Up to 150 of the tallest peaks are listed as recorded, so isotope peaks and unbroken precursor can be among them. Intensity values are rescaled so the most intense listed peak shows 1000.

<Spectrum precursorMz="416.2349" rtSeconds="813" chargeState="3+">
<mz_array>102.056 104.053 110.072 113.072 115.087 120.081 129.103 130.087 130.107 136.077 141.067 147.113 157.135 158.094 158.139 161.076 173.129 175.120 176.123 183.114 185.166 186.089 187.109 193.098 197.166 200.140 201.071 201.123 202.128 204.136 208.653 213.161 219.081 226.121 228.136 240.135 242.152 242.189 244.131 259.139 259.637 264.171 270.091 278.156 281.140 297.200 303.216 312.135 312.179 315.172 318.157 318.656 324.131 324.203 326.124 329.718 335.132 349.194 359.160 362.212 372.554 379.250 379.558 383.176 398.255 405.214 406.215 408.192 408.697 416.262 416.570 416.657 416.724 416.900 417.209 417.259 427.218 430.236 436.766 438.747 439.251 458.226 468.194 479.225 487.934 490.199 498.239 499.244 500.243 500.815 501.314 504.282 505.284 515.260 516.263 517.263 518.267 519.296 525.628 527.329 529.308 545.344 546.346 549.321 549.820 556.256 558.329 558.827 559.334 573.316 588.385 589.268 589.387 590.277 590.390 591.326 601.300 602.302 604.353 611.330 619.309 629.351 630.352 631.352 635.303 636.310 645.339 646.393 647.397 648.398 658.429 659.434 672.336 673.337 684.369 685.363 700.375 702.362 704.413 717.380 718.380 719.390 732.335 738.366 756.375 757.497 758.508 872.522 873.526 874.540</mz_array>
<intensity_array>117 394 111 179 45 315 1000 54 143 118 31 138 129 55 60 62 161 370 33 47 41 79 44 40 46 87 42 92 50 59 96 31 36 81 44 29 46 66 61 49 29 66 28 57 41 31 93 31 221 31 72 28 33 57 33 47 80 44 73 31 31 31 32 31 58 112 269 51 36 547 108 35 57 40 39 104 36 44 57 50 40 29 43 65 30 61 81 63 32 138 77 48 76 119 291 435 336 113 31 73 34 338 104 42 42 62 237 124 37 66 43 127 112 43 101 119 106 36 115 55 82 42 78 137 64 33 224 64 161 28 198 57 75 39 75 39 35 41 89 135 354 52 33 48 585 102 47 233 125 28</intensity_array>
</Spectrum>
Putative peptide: MDKDVLELKR
Probability correct: 99%
Modified residues: none
Theoretical neutral mass: 1245.6751 Da
Cleavages seen: 9 of 9
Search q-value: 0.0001
Source protein: 1-deoxy-D-xylulose-5-phosphate synthase (DEACI_0331, A0A8S0WKY8)
Taxon: Acididesulfobacillus acetoxydans
Assigned peaks: 102.06: immonium E | 104.05: immonium M | 158.09: y1-NH3 | 175.12: y1 | 176.12: y1 M+1 | 200.14: y3-NH3 2+ | 208.65: y3 2+ | 219.08: a2 | 264.17: y4-H2O 2+ | 303.22: y2 | 329.72: y5 2+ | 359.16: int DKD | 372.55: y9 3+ | 379.25: y6 2+ | 436.77: y7 2+ | 458.23: int DKDV | 490.20: b4 | 500.82: y8 2+ | 501.31: y8 2+ M+1 | 527.33: y4-H2O | 545.34: y4 | 546.35: y4 M+1 | 549.32: y9-H2O 2+ | 549.82: y9-H2O 2+ M+1 | 558.33: y9 2+ | 558.83: y9 2+ M+1 | 559.33: y9 2+ M+2 | 589.27: b5 | 590.28: b5 M+1 | 658.43: y5 | 659.43: y5 M+1 | 757.50: y6 | 758.51: y6 M+1 | 872.52: y7 | 873.53: y7 M+1

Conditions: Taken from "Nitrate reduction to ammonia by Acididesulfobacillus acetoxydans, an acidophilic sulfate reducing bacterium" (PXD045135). The sample is from Acididesulfobacillus acetoxydans. Sample conditions: strain: DSM 29876; material: cells; medium: anoxic basal medium with glycerol and yeast extract; time: mid-exponential phase; treatment: sulfate as electron acceptor (20 mM sulfate). The protease here was trypsin. Peptides were fragmented with HCD and the spectra were recorded on Orbitrap Exploris 480.